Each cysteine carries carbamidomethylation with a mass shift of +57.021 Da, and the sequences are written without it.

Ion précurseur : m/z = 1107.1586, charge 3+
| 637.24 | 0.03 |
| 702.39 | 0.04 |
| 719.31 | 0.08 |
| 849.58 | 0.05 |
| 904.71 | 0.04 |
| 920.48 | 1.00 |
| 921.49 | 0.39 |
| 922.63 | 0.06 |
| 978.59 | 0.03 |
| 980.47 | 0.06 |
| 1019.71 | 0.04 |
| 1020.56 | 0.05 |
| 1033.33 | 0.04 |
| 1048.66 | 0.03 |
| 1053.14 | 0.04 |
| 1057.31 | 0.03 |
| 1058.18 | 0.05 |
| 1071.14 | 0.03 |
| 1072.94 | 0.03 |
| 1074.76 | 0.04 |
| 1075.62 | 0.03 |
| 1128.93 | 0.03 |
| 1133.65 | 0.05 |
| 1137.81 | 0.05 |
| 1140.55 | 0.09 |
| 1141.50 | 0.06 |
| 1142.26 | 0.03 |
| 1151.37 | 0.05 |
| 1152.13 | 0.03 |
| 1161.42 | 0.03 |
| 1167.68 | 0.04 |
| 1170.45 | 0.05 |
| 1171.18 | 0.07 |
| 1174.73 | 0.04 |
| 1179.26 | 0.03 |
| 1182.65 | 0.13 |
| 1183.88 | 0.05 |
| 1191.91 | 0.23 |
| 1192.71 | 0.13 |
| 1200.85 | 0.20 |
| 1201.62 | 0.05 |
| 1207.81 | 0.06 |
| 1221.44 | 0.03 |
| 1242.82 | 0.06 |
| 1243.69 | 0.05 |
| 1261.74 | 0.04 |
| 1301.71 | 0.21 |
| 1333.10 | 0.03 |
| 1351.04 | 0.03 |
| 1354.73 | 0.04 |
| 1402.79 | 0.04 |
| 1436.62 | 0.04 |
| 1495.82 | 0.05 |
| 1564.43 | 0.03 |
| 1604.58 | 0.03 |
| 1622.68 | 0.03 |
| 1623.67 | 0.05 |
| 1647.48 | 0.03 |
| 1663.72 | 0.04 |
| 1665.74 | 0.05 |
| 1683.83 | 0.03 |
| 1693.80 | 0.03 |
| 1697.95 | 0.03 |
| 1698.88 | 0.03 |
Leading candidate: FNNEDVCTCPQASVSQQFTSVPWNSFNR
Estimated confidence: fairly high, 90%
Modifications: only the fixed ones
Chemical formula: C142H207N41O48S2
Backbone bonds with an ion: 10 of 27
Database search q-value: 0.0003
Species: Homo sapiens
Order not shown by the fragments: F1-V6, C7-T8, P10-A12, S13-V14, S15-Q17, T19-S20, P22-W23, N24-R28
Peak identities:
y7 920.48
y7 isotope 921.49
b21-H2O++ 1191.91
b21++ 1200.85
b9 1140.55
b6 719.31
b8 980.47
b9 isotope 1141.50
y10 1207.81
y14++ 849.58
y8 1019.71
b12 1436.62
b6-NH3 702.39
y11 1354.73
y14 1697.95
b14 1622.68
y14 isotope 1698.88
y5 637.24

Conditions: Species: Homo sapiens. Conditions of this sample: material: blood plasma, immunodepleted of 14 abundant proteins. The proteins had been digested by trypsin. Tandem mass spectra were obtained on LTQ Orbitrap Elite by means of CID fragmentation. Low-resolution MS/MS; allow 0.5 m/z on fragment masses.